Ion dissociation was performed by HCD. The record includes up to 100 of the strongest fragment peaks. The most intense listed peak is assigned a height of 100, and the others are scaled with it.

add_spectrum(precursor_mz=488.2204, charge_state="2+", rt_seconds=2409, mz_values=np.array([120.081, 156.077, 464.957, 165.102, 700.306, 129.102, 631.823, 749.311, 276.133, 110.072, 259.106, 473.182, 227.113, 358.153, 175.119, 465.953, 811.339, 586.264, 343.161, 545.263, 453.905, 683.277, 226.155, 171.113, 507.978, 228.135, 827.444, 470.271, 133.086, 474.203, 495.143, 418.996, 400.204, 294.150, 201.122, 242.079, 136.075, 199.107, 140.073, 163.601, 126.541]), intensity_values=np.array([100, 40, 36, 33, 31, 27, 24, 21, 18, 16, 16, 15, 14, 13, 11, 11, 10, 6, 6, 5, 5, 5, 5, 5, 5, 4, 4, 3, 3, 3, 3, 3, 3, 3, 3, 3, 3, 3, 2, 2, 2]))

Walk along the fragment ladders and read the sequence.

Given a precursor m/z of 488.2204 and a charge of 2+, the neutral mass equals 974.426 Da.

Stepping through the y ions from the C-terminus, beginning from water plus a proton (19.018):
y1 156.077: +137.059 = H
y2 227.113: +71.036 = A
y3 358.153: +131.040 = M
y4 473.182: +115.029 = D
y5 586.264: +113.082 = L/I
y6 700.306: +114.042 = N
Beyond the last y ion, up to the whole peptide (MH+): 275.13 = possibly F + Q, or K + M(+15.99)

Putting the steps together: {275.13}NLDMAH. This is not a full sequence. Each L may be isoleucine.

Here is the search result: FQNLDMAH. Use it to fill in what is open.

275.13 = FQ (calculated 275.127)
Its calculated mass is 974.428 Da, and the precursor gives 974.426.

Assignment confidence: 0.99
Annotation: 110.07 immonium H; 120.08 immonium F; 156.08 y1; 227.11 y2; 228.14 internal-NL; 259.11 b2-NH3; 276.13 b2; 343.16 internal-NLD; 358.15 y3; 473.18 y4; 474.20 internal-NLDM; 586.26 y5; 683.28 y6-NH3; 700.31 y6; 811.34 y7-NH3